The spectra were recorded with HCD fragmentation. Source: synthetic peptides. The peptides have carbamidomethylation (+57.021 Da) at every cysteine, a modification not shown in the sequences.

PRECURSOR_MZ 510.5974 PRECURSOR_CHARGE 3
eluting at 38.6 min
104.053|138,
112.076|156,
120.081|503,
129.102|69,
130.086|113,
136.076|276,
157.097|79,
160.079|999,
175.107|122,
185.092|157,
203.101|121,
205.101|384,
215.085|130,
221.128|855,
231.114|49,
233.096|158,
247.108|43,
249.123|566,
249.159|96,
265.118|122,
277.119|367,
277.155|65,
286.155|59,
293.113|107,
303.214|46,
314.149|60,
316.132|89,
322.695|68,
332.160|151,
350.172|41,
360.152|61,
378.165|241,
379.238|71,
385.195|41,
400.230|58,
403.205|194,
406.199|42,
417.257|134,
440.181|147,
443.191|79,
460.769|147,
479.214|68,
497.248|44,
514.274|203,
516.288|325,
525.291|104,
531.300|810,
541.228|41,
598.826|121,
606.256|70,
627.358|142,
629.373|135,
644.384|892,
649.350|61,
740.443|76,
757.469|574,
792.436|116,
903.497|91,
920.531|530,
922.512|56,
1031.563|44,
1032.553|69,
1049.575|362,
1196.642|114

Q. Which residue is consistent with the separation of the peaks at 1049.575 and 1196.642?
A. Difference 147.067, in line with phenylalanine (F) (residue mass 147.068).

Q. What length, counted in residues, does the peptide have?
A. 12 amino acid residues.

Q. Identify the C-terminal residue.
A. Lysine [K].

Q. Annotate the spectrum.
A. 303.214: y2 +RK; 417.257: y3 +N; 531.300: y4 +N; 644.384: y5 +I; 322.695: y5^2; 757.469: y6 +L; 379.238: y6^2; 920.531: y7 +Y; 460.769: y7^2; 1049.575: y8 +E; 525.291: y8^2; 1196.642: y9 +F; 598.826: y9^2; 649.350: y10^2 +T; 233.096: b2 +MT; 129.102: y1-H2O; 130.086: y1-NH3; 400.230: y3-NH3; 514.274: y4-NH3; 627.358: y5-NH3; 740.443: y6-NH3; 903.497: y7-NH3; 1031.563: y8-H2O; 1032.553: y8-NH3; 516.288: y8-H2O^2; 215.085: b2-H2O; 316.132: b3-H2O; 205.101: a2; 175.107: int TT-CO; 185.092: int TT-H2O; 203.101: int TT; 221.128: int TF-CO; 231.114: int TF-H2O; 249.123: int TF; 249.159: int YL-CO; 265.118: int EY-CO; 277.119: int FE; 277.155: int YL; 293.113: int EY; 332.160: int TTF-H2O; 350.172: int TTF; 378.165: int TFE; 385.195: int NNR; 406.199: int EYL; 440.181: int FEY; 479.214: int TTFE; 541.228: int TFEY; 104.053: M immonium; 120.081: F immonium; 136.076: Y immonium

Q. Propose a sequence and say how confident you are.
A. MTTFEYLINNRK (very high, 99%)

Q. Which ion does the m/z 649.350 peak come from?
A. m/z 649.350, ion y10^2, the last 10 residues (TFEYLINNRK), charge 2+.